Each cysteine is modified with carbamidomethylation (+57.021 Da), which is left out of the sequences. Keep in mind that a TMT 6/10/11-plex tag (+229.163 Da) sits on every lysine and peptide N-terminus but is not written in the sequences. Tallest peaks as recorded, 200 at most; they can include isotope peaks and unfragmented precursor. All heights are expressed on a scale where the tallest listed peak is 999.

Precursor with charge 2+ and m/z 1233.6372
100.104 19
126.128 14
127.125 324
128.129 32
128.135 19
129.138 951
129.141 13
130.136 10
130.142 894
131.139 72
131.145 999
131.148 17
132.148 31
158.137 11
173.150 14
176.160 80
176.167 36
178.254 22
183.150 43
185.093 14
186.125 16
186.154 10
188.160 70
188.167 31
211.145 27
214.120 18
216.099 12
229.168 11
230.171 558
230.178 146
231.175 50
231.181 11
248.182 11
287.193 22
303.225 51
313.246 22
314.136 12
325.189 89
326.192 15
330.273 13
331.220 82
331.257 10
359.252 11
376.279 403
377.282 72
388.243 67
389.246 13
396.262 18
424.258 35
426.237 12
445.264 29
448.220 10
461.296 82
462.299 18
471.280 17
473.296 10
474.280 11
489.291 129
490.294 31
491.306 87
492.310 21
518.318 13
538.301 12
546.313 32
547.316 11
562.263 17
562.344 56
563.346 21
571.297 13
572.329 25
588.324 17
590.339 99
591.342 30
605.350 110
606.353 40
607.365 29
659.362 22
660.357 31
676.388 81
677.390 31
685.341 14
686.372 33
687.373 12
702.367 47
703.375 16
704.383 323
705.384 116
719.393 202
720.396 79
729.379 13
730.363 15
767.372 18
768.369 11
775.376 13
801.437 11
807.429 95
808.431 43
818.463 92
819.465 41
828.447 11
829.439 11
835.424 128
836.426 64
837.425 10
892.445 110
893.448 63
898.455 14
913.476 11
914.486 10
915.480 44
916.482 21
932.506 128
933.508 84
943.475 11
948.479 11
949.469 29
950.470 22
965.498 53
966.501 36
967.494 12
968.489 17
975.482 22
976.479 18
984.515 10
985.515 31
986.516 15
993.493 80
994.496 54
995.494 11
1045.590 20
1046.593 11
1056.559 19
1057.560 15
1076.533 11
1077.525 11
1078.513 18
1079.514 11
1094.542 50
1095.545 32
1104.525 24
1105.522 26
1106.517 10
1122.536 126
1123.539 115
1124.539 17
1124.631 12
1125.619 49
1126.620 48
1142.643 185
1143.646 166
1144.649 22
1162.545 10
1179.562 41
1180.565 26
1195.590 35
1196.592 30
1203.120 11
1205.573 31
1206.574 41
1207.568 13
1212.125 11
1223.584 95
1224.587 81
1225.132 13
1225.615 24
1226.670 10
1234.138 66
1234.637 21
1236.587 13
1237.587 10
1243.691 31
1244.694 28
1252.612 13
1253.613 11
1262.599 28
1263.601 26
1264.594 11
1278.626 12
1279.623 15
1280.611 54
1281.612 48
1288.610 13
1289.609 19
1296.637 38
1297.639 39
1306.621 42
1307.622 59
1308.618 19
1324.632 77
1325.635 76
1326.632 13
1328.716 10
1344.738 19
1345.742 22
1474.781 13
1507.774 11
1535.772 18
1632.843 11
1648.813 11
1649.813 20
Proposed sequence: TGTTNMGTETTPINVNNDK
Confidence: 0.99
Mods: only the fixed ones
Theoretical neutral mass: 2465.2474 Da
Mass error: +5.1 ppm
Share of listed intensity explained: 85%
Backbone bonds with an ion: 18 of 18
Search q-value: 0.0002
Organism: Desulfitobacterium hafniense
Order not shown by the fragments: none
Peaks accounted for: reporter ion at 131.145 | reporter ion at 129.138 | reporter ion at 130.142 | intact tag at 230.171 | y1 at 376.279 | reporter ion at 127.125 | b5 at 704.383 | y4 at 719.393 | y8 at 1142.643 | y8 isotope at 1143.646 | b3 at 489.291 | y6 at 932.506 | b6 at 835.424 | b9 at 1122.536 | b5 isotope at 705.384 | b9 isotope at 1123.539 | b7 at 892.445 | y3 at 605.350 | b4 at 590.339 | y13-H2O++ at 807.429 | b10 at 1223.584 | y5 at 818.463 | int PIN at 325.189 | y2 at 491.306 | y6 isotope at 933.508 | a3 at 461.296 | b1 at 331.220 | b10 isotope at 1224.587 | a5 at 676.388 | b8 at 993.493 | y4 isotope at 720.396 | b11 at 1324.632 | b11 isotope at 1325.635 | y1 isotope at 377.282 | reporter ion at 131.139 | b2 at 388.243 | b6 isotope at 836.426 | b7 isotope at 893.448 | b11-H2O isotope at 1307.622 | a4 at 562.344 | b8 isotope at 994.496 | a8 at 965.498 | a1 at 303.225 | a9 at 1094.542 | intact tag isotope at 231.175 | y8-NH3 at 1125.619 | y8-NH3 isotope at 1126.620 | y4-NH3 at 702.367 | y6-NH3 at 915.480 | int PI-CO at 183.150 | b11-H2O at 1306.621 | b10-H2O isotope at 1206.574 | y5 isotope at 819.465 | y3 isotope at 606.353 | a11 isotope at 1297.639 | a11 at 1296.637 | a8 isotope at 966.501 | int PINV at 424.258 | a10 at 1195.590 | b5-H2O at 686.372 | a9 isotope at 1095.545 | reporter ion at 128.129 | y9 at 1243.691 | b10-H2O at 1205.573 | a5 isotope at 677.390 | b3 isotope at 490.294 | reporter ion isotope at 132.148 | b4 isotope at 591.342 | a10 isotope at 1196.592 | y9 isotope at 1244.694 | int PI at 211.145 | b9-H2O isotope at 1105.522 | b4-H2O at 572.329 | b9-H2O at 1104.525 | y10 isotope at 1345.742 | b8-H2O at 975.482 | y8 2nd isotope at 1144.649 | y6-NH3 isotope at 916.482 | a4 isotope at 563.346 | y2 isotope at 492.310 | b14 isotope at 1649.813 | y7 at 1045.590 | reporter ion at 128.135 | b11-H2O 2nd isotope at 1308.618 | y10 at 1344.738 | b8-H2O isotope at 976.479 | a3 isotope at 462.299 | int NV at 214.120 | b9 2nd isotope at 1124.539 | b3-H2O at 471.280 | y3-NH3 at 588.324 | reporter ion at 131.148 | int NV-CO at 186.125 | y4-NH3 isotope at 703.375 | int PIN isotope at 326.192 | reporter ion at 126.128 | b2 isotope at 389.246 | b11 2nd isotope at 1326.632 | reporter ion at 129.141 | b10-H2O 2nd isotope at 1207.568 | precursor-NH3++ at 1225.132 | int TPIN at 426.237 | b5-H2O isotope at 687.373 | int TN at 216.099 | int PINVN at 538.301 | y8-H2O at 1124.631 | y2-NH3 at 474.280 | y5-NH3 at 801.437 | b8 2nd isotope at 995.494 | y1-NH3 at 359.252 | y7 isotope at 1046.593 | b14 at 1648.813 | y9-NH3 at 1226.670 | b6 2nd isotope at 837.425 | y2-H2O at 473.296 | reporter ion at 130.136 | b9-H2O 2nd isotope at 1106.517

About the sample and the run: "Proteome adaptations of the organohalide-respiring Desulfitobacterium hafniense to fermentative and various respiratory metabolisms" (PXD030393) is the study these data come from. Organism of origin: Desulfitobacterium hafniense DCB-2. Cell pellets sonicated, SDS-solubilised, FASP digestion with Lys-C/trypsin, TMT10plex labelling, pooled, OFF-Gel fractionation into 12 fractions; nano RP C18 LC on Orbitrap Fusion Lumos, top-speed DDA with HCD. Sample conditions: strain: DCB-2; material: cells; extract: OFF-Gel peptide fraction; fraction: 02. Digestion was done with trypsin. Recorded with HCD fragmentation (instrument: Orbitrap Fusion Lumos).